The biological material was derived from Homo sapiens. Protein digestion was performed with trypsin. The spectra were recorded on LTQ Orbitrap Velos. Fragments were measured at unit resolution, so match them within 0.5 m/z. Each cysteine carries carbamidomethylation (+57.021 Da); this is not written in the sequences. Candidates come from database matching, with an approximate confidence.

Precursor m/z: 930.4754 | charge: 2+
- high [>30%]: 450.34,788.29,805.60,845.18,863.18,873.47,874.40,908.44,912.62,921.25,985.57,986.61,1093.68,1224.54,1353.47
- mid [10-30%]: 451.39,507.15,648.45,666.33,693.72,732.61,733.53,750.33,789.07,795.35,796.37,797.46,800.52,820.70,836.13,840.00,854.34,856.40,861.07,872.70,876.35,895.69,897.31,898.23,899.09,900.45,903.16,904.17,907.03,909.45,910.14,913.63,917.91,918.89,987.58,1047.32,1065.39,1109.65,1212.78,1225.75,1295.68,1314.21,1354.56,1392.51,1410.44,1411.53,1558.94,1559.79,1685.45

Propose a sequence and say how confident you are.
SYKQEMGKLETDFKR 99%

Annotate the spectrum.
- 450.34: y(3)
- 451.39: y(3) 13C
- 507.15: b(4)
- 648.45: b(11)^2+ or y(5)-18
- 666.33: y(5)
- 750.33: b(6)-17
- 795.35: y(6)
- 796.37: y(6) 13C
- 805.60: y(13)^2+
- 908.44: y(7)
- 909.45: y(7) 13C
- 921.25: precursor-18^2+
- 1065.39: b(9)
- 1093.68: y(9)
- 1224.54: y(10)
- 1295.68: b(11)
- 1353.47: y(11)
- 1354.56: y(11) 13C
- 1392.51: b(12)-18
- 1410.44: b(12)
- 1411.53: b(12) 13C

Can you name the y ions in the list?
y3, y5, y6, y7, y9, y10, y11 and y13.

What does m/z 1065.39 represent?
The m/z 1065.39 peak is b(9), meaning the first 9 residues (SYKQEMGKL), charge 1+.

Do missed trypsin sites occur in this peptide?
Yes, 3: after K3, K8 and K14.